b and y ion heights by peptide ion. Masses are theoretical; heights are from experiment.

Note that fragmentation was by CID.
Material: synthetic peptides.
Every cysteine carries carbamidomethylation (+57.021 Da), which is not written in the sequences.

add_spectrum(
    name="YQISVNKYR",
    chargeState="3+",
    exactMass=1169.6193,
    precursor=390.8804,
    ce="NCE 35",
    Mz=[290.664, 292.129, 338.182, 340.198, 383.714, 440.256, 466.277, 504.285, 580.320],
    ab=[2, 14, 2, 2, 2, 100, 1, 11, 2],
    ion=["y4^2+", "b2", "y2", "y5^2+", "y6^2+", "y7^2+", "y3", "y8^2+", "y4"]
)

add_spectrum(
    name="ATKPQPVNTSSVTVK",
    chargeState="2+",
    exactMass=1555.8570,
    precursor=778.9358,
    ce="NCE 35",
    Mz=[301.187, 347.229, 398.240, 516.290, 526.298, 533.329, 620.361, 628.846, 656.349, 692.893, 705.883, 721.409, 722.420, 743.417, 835.452, 836.462, 934.520, 1031.573, 1111.574, 1159.632, 1210.643, 1256.684, 1311.690, 1410.759],
    ab=[2, 3, 1, 2, 6, 2, 5, 20, 4, 42, 1, 4, 4, 3, 7, 4, 2, 64, 1, 4, 4, 100, 3, 4],
    ion=["b3", "y3", "b4", "y10^2+", "b5", "y5", "y6", "y12^2+", "b13^2+", "y13^2+", "b14^2+", "y7", "b7", "y14^2+", "y8", "b8", "y9", "y10", "b11", "y11", "b12", "y12", "b13", "b14"]
)

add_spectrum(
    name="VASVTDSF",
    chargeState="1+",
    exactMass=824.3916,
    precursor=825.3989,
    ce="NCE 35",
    Mz=[253.118, 258.145, 357.213, 368.145, 458.261, 469.193, 568.261, 573.288, 655.293, 660.320, 726.330],
    ab=[8, 4, 18, 8, 21, 41, 31, 100, 73, 96, 6],
    ion=["y2", "b3", "b4", "y3", "b5", "y4", "y5", "b6", "y6", "b7", "y7"]
)

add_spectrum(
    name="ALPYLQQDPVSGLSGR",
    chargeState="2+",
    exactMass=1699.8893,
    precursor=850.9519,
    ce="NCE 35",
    Mz=[319.172, 445.245, 489.278, 558.329, 576.310, 686.387, 758.891, 772.431, 814.446, 815.433, 887.458, 929.473, 1015.517, 1125.594, 1143.575, 1212.626, 1256.659, 1382.731, 1469.763],
    ab=[3, 2, 2, 5, 6, 3, 100, 12, 5, 2, 10, 6, 7, 5, 9, 2, 3, 3, 1],
    ion=["y3", "b4", "y5", "b5", "y6", "b6", "y14^2+", "y8", "b7", "y15^2+", "y9", "b8", "y10", "b10", "y11", "b11", "y12", "b13", "b14"]
)

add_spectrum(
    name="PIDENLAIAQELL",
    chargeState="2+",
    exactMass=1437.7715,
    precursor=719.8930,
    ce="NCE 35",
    Mz=[245.186, 374.229, 455.214, 502.287, 569.257, 573.324, 682.341, 686.408, 753.378, 757.445, 866.462, 870.529, 937.499, 984.572, 1065.557, 1194.600],
    ab=[2, 5, 2, 8, 4, 78, 21, 24, 21, 14, 100, 4, 17, 2, 8, 17],
    ion=["y2", "y3", "b4", "y4", "b5", "y5", "b6", "y6", "b7", "y7", "b8", "y8", "b9", "y9", "b10", "b11"]
)

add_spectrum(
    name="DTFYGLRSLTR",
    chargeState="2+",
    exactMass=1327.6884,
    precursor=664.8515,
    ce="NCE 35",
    Mz=[476.283, 483.280, 556.814, 607.338, 853.420, 1053.536, 1154.584],
    ab=[3, 2, 1, 100, 2, 2, 4],
    ion=["y4", "y8^2+", "y9^2+", "y10^2+", "b7", "b9", "b10"]
)

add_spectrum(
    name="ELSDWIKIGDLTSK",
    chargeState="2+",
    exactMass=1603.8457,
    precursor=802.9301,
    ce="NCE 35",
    Mz=[234.145, 335.193, 431.256, 445.193, 448.277, 487.798, 563.304, 580.837, 620.325, 631.272, 638.351, 681.867, 729.877, 733.409, 738.409, 744.356, 861.504, 872.451, 974.588, 985.535, 1042.557, 1157.584, 1160.667, 1270.668, 1275.694, 1362.726, 1371.715, 1458.747],
    ab=[3, 9, 3, 6, 44, 6, 9, 38, 66, 22, 9, 34, 6, 66, 28, 22, 100, 3, 53, 25, 6, 41, 28, 6, 6, 12, 6, 6],
    ion=["y2", "y3", "y8^2+", "b4", "y4", "y9^2+", "y5", "y10^2+", "y6", "b5", "y11^2+", "y12^2+", "b13^2+", "y7", "y13^2+", "b6", "y8", "b7", "y9", "b8", "b9", "b10", "y10", "b11", "y11", "y12", "b12", "b13"]
)

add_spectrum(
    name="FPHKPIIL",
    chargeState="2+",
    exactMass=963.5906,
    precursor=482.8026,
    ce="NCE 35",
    Mz=[245.186, 360.742, 382.187, 409.268, 417.255, 455.323, 583.418, 720.477, 833.503],
    ab=[5, 100, 2, 10, 30, 3, 2, 9, 3],
    ion=["y2", "y6^2+", "b3", "y7^2+", "b7^2+", "y4", "y5", "y6", "b7"]
)

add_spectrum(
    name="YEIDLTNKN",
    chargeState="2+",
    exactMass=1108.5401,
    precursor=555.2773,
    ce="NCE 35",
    Mz=[261.156, 293.113, 375.199, 406.197, 409.224, 476.246, 489.251, 521.224, 589.330, 634.308, 704.357, 735.356, 817.441, 849.399, 946.484, 977.494],
    ab=[4, 87, 10, 16, 7, 29, 13, 22, 19, 17, 52, 9, 100, 6, 4, 26],
    ion=["y2", "b2", "y3", "b3", "y7^2+", "y4", "b8^2+", "b4", "y5", "b5", "y6", "b6", "y7", "b7", "y8", "b8"]
)

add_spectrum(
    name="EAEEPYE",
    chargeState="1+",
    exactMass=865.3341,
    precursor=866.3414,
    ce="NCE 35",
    Mz=[311.124, 408.177, 459.172, 537.219, 556.225, 666.262, 719.288],
    ab=[8, 100, 5, 11, 3, 5, 34],
    ion=["y2", "y3", "b4", "y4", "b5", "y5", "b6"]
)